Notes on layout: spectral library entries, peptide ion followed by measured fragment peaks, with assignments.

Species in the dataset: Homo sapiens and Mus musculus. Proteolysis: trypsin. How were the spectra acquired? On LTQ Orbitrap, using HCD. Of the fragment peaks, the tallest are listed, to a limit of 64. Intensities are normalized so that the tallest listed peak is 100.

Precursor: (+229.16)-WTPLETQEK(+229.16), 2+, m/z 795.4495
110.071	2	?
173.149	11	?
175.118	2	?
175.156	5	?
178.346	6	?
178.353	3	?
183.149	5	?
186.152	8	?
188.159	5	?
199.107	2	?
211.143	5	?
212.102	1	?
213.086	2	?
229.186	2	?
230.113	2	?
230.170	100	cleaved tag
248.180	2	?
312.191	2	internal TPL
340.186	5	internal PLE
376.275	19	y1
388.254	17	a1
416.249	32	b1
423.223	1	?
441.233	3	internal TPLE
473.270	7	?
473.306	2	?
487.307	1	y2-H2O
489.301	9	a2
499.286	3	b2-H2O
505.318	9	y2
517.296	19	b2
616.349	2	y3-NH3
633.375	7	y3
699.437	2	a4
727.431	3	b4
734.422	12	y4
773.938	2	?
786.943	1	?
828.478	1	a5
829.481	2	?
845.451	2	y5-H2O
856.473	4	b5
857.477	6	?
863.464	5	y5
864.467	5	y5 isotope
918.482	2	?
958.525	2	?
976.546	2	y6
977.552	3	?
1056.587	2	?
1073.600	12	y7
1074.603	24	?
1086.583	2	?
1130.624	2	?
1131.622	3	?
1157.637	2	?
1174.646	3	y8
1175.650	7	?
1215.621	2	?
1361.729	2	?
1417.760	2	?
1432.768	3	?
1434.767	5	?
1435.774	7	?
Est. probability: 99%

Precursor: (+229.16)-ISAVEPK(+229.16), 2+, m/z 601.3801
110.071	2	?
159.076	1	internal SA
172.097	2	?
173.149	5	?
175.119	2	?
175.156	3	?
176.166	1	?
178.349	5	?
186.153	4	?
188.159	4	?
188.166	2	?
200.091	1	?
229.167	2	?
230.170	75	cleaved tag
241.082	2	?
248.181	2	?
258.108	1	?
258.145	2	internal SAV
315.203	4	?
315.260	19	a1
316.201	1	?
317.203	4	?
318.213	4	?
319.210	3	?
343.255	21	b1
375.273	1	?
376.276	17	y1
386.261	1	?
386.297	1	?
402.292	2	a2
412.275	2	b2-H2O
426.235	2	?
429.245	1	?
430.287	19	b2
455.319	1	y2-H2O
473.330	100	y2
483.314	4	b3-H2O
489.360	2	?
501.324	29	b3
504.335	1	?
572.398	6	?
584.361	10	y3-H2O
592.377	2	prec-H2O 2+
618.403	2	?
632.320	2	?
658.062	2	?
658.395	2	?
685.445	1	?
701.440	15	y4
729.435	38	b5
772.477	7	y5
812.410	1	?
826.487	1	b6
841.499	2	y6-H2O
844.497	2	?
859.508	21	y6
972.592	5	?
1026.615	1	?
1027.610	1	?
1028.629	1	?
1029.618	1	?
1043.634	11	?
1044.628	11	?
1046.638	11	?
Est. probability: 90%

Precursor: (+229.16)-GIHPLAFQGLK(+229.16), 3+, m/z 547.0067
110.071	12	immonium H
120.081	10	immonium F
156.076	3	?
159.091	2	?
165.102	2	?
175.118	4	?
178.350	4	?
183.149	25	internal PL-CO
188.159	1	?
191.117	2	internal AF-CO
211.144	13	internal PL
219.112	2	internal AF
230.170	19	cleaved tag
230.176	2	?
235.119	4	internal HP
239.154	2	?
248.069	2	?
248.180	3	?
253.129	2	?
255.174	7	?
269.171	23	b3 2+
271.128	1	?
276.134	2	internal FQ
277.118	4	?
282.181	11	internal PLA
287.191	7	b1
301.207	2	?
317.698	12	b4 2+
328.718	3	?
333.155	1	internal FQG
343.254	1	?
360.242	44	?
372.282	15	a2
374.240	18	b5 2+
376.276	28	y1
400.276	36	b2
401.254	2	?
409.758	17	b6 2+
417.245	2	?
446.245	8	?
489.360	9	y2
493.346	2	?
509.340	19	a3
510.266	1	?
536.332	2	?
537.335	100	b3
539.376	2	?
623.350	1	?
634.388	2	b4
656.430	3	y4-H2O
657.414	13	y4-NH3
674.402	1	?
674.440	14	y4
678.343	3	?
719.477	3	a5
747.472	4	b5
786.471	2	?
790.514	2	a6
818.508	3	b6
821.508	15	y5
841.540	2	?
875.519	2	y6-NH3
892.545	14	y6
1005.630	2	y7
Est. probability: 99%

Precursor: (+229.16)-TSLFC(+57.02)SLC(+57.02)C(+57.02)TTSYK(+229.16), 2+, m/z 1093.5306
110.071	4	?
120.081	5	immonium F
133.043	6	immonium C(cam)
136.076	4	immonium Y
138.055	4	?
173.128	3	internal SL-CO
173.149	10	?
175.119	4	?
175.156	5	?
176.159	6	?
178.064	3	?
178.344	4	?
178.350	28	?
186.153	9	?
188.159	9	?
201.123	4	internal SL
230.170	100	cleaved tag
248.180	7	?
259.196	3	?
287.191	8	?
303.222	14	a1
304.129	3	?
308.106	3	internal FC(+57.02)
321.068	4	internal C(+57.02)C(+57.02)
331.217	26	b1
343.143	4	internal C(+57.02)SL-H2O
361.153	5	internal C(+57.02)SL
374.223	5	?
376.275	35	y1
377.127	2	?
390.254	13	a2
400.239	10	b2-H2O
418.249	45	b2
501.322	3	?
503.338	25	a3
513.322	6	b3-H2O
531.333	34	b3
539.338	17	y2
626.370	17	y3
650.405	10	a4
678.400	21	b4
727.416	10	y4
747.422	4	?
810.436	13	a5
828.464	7	y5
834.453	4	?
838.430	15	b5
897.467	7	a6
907.452	5	b6-H2O
925.462	16	b6
988.493	7	y6
1010.552	4	a7
1020.536	3	b7-H2O
1021.539	3	b7-H2O isotope
1038.546	6	b7
1148.523	7	y7
1149.526	8	y7 isotope
1170.580	3	a8
1171.583	4	a8 isotope
1198.579	4	b8
1330.614	2	?
1331.615	5	y9-NH3
1349.638	3	?
1509.665	3	?
Est. probability: 99%